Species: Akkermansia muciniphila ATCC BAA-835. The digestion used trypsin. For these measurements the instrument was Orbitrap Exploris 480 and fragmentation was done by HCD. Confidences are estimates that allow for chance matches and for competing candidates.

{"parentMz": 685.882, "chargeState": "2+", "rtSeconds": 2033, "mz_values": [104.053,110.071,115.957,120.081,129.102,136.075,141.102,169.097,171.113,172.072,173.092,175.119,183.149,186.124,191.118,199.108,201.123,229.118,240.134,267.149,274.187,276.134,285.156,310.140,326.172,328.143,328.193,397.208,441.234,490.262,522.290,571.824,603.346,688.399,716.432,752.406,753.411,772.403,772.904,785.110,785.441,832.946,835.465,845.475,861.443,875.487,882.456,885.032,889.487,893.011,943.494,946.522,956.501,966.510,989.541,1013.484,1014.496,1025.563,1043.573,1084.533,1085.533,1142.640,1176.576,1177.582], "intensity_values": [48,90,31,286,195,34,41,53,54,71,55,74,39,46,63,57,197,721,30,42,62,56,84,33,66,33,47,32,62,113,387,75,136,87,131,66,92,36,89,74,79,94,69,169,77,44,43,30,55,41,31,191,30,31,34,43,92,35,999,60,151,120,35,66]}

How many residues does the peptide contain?
Number of residues: 12.

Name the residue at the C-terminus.
That is arginine (R).

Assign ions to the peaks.
175.12	y(1)
274.19	y(2)
490.26	y(4)
603.35	y(5)
716.43	y(6)
845.48	y(7)
946.52	y(8)
1043.57	y(9)
522.29	y(9)++
1142.64	y(10)
571.82	y(10)++
229.12	b(2)
1025.56	y(9)-H2O
201.12	a(2)
171.11	int. PT-CO
199.11	int. PT
326.17	int. EVP
441.23	int. PTEL

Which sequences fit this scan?
VEVPTELISEVR (confidence 0.99)

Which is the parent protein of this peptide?
Transcription termination/antitermination protein NusG (nusG, B2UQY7), residues 44 to 55.